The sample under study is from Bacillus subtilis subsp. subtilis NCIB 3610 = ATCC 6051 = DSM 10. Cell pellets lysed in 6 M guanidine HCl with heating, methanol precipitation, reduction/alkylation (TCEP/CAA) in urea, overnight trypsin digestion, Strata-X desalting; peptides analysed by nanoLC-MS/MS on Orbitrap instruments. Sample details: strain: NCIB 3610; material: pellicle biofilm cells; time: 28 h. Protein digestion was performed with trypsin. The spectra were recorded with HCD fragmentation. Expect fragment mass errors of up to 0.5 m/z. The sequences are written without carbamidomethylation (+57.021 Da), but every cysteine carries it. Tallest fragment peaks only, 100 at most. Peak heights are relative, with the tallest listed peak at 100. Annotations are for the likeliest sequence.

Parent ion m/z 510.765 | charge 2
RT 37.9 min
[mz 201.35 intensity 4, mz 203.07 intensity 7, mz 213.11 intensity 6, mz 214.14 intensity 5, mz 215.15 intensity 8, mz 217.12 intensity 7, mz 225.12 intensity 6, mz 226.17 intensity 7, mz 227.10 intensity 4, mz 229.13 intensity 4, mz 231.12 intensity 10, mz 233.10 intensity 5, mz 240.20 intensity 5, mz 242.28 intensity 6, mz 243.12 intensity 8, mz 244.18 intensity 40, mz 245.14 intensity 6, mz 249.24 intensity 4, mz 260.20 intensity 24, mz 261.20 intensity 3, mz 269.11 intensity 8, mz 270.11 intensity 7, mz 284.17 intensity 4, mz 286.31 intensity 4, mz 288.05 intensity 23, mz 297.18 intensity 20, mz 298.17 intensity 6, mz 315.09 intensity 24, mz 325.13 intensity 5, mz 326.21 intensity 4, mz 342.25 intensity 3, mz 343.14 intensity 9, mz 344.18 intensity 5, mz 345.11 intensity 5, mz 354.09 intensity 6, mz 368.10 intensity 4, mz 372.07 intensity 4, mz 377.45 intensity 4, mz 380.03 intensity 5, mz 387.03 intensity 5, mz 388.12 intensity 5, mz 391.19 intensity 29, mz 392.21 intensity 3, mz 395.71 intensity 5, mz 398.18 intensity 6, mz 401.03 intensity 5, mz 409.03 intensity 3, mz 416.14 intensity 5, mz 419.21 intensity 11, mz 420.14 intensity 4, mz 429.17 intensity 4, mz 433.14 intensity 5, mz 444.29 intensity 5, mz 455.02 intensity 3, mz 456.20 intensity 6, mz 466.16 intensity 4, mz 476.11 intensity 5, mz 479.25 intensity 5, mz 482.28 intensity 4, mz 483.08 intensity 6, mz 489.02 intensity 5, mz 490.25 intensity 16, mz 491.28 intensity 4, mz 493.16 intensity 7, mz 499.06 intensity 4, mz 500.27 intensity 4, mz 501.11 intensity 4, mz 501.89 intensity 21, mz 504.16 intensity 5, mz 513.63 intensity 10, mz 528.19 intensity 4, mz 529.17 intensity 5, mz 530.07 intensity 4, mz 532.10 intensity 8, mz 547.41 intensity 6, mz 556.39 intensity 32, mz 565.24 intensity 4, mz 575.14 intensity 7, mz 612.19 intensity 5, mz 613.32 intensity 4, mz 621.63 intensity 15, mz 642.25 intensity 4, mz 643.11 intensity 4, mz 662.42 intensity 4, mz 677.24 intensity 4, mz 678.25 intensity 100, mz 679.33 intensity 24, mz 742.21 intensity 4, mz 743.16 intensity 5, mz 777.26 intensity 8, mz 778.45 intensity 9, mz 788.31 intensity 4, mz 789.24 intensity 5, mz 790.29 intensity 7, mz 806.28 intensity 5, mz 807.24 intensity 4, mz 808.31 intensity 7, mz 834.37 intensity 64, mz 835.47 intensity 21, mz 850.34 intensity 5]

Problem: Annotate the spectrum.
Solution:
243.12,y2-NH3
244.18,b3
260.20,y2
315.09,a4
325.13,b4-H2O
343.14,b4
391.19,y3
392.21,y3 M+1
490.25,y4
491.28,y4 M+1
501.89,p-H2O^2+
612.19,b7-H2O
678.25,y6
679.33,y6 M+1
777.26,y7
834.37,y8
835.47,y8 M+1

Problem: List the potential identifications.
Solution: {"GEGVGMVMLK": "high, 99%"}

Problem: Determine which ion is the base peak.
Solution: Assignment for m/z 678.25: y6, i.e. the last 6 residues (GMVMLK), charge 1+.

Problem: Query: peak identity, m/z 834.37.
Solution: The signal at m/z 834.37 corresponds to y8, namely the last 8 residues (GVGMVMLK), charge 1+.